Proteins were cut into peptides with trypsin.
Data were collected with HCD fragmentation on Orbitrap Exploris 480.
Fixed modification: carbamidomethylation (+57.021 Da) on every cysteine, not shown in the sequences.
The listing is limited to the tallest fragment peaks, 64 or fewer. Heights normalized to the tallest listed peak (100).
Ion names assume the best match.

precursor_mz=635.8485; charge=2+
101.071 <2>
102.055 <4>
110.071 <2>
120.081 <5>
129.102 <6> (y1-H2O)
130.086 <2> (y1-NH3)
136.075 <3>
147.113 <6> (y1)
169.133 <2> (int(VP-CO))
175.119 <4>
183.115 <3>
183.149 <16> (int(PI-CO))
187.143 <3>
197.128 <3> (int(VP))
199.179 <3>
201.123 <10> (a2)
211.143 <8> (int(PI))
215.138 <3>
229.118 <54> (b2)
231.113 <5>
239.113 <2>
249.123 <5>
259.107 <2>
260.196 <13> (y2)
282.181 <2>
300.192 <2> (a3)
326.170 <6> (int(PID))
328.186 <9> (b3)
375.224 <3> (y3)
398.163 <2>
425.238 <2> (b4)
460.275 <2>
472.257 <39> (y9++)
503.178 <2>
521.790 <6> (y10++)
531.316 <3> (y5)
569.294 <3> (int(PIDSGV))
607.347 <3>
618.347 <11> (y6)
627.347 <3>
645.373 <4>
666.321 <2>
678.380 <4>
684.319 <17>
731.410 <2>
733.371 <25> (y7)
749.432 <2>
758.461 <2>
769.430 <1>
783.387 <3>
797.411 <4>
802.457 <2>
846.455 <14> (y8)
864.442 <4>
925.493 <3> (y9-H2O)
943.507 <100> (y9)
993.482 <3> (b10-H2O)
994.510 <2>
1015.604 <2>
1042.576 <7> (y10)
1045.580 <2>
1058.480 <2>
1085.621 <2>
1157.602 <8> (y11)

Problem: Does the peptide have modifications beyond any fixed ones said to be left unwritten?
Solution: No, there is none to report.

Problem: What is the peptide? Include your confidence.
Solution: IDVPIDSGVDLK - very strong

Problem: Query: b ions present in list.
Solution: b2, b3 and b4.

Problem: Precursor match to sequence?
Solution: The error is +0.6 ppm, given a calculated m/z of 635.8481.

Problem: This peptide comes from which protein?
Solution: Lipid A oxidase (RL0868, Q1MKZ0, Rhizobium johnstonii), residues 197 to 208 (shared; other genes: 8).